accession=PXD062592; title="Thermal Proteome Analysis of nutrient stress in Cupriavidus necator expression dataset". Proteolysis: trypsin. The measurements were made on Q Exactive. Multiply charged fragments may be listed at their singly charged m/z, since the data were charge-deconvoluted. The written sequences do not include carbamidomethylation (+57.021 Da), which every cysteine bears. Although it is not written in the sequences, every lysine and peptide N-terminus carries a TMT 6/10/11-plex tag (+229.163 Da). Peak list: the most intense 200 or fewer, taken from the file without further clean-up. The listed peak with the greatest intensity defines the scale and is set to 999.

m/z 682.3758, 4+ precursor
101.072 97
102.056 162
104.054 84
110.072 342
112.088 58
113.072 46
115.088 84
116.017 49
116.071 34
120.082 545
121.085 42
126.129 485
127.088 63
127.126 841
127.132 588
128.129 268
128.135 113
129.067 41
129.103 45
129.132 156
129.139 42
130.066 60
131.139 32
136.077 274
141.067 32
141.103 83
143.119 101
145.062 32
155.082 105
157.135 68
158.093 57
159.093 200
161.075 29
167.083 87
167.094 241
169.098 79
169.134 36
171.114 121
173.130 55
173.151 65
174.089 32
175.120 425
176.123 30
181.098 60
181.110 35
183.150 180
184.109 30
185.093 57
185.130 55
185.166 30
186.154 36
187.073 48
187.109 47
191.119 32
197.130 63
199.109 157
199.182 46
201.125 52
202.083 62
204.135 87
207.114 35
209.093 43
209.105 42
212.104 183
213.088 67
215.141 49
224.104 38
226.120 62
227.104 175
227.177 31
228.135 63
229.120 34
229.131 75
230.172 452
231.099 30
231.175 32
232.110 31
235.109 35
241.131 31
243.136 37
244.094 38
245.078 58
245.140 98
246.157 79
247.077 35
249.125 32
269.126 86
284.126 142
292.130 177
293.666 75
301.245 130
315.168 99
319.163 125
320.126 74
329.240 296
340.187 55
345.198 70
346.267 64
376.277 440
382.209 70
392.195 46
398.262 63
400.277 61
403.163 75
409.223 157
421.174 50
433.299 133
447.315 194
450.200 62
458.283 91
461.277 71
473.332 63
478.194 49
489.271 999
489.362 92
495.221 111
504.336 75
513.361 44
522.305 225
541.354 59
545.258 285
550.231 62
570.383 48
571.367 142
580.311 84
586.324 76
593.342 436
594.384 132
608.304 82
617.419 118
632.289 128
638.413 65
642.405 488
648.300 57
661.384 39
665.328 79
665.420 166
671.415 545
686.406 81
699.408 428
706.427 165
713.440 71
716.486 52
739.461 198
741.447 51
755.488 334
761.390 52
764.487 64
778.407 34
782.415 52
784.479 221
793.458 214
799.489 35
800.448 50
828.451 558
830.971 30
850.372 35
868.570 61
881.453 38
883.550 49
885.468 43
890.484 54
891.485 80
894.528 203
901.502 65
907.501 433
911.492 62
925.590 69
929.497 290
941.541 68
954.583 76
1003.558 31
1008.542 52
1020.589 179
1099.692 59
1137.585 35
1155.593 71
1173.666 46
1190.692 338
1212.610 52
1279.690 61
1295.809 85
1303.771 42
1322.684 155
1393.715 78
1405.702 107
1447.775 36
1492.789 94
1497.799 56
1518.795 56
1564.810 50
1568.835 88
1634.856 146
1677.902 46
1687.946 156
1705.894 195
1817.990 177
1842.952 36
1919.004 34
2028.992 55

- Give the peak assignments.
  175.120 y1, 246.157 y2, 409.223 y3, 522.305 y4, 593.342 y5, 706.427 y6, 793.458 y7, 907.501 y8, 1020.589 y9, 1190.692 y11, 1303.771 y12, 329.240 b1, 489.271 b2, 586.324 b3, 699.408 b4, 828.451 b5, 929.497 b6, 1155.593 b8, 1212.610 b9, 158.093 y1-NH3, 229.131 y2-NH3, 392.195 y3-NH3, 890.484 y8-NH3, 1003.558 y9-NH3, 1173.666 y11-NH3, 911.492 b6-H2O, 1008.542 b7-H2O, 1137.585 b8-H2O, 1405.702 b11-H2O, 1518.795 b12-H2O, 301.245 a1, 461.277 a2, 671.415 a4, 901.502 a6, 269.126 int GPN, 284.126 int PEG, 315.168 int INS, 340.187 int PIE, 382.209 int GPNI, 495.221 int PEGPN, 608.304 int PEGPNI, 102.056 immonium E, 112.088 immonium R-NH3, 136.077 immonium Y, 230.172 whole tag, 126.129 tag reporter, 127.126 tag reporter, 127.132 tag reporter, 128.129 tag reporter, 128.135 tag reporter, 129.132 tag reporter, 129.139 tag reporter, 131.139 tag reporter, 176.123 y1 isotope, 231.175 whole tag isotope

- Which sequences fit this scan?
  VCPIETPEGPNIGLINSLALYAR
How sure: 99%
Next best: nothing close

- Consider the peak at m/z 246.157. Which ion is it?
  mz=246.157; ion=y2; description=the last 2 residues (AR), charge 1+